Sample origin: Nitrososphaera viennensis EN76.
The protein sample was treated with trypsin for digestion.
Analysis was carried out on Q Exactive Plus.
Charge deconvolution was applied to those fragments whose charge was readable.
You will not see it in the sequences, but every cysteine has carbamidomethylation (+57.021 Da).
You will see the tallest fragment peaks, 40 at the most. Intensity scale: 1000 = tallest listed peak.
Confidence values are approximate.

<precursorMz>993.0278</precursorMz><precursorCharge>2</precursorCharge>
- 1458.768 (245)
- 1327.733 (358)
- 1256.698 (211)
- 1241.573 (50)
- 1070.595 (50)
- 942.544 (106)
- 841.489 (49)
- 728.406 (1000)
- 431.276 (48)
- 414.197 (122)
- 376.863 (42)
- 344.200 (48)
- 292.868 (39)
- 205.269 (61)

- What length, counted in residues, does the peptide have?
  18 residues long.

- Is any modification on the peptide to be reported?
  No modification to report.

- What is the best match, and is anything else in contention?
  {"LDQGIMASVQTIPAEQRK": 0.99}

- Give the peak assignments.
  414.197 = b4 | 431.276 = y3 | 728.406 = y6 | 841.489 = y7 | 942.544 = y8 | 1070.595 = y9 | 1256.698 = y11 | 1327.733 = y12 | 1458.768 = y13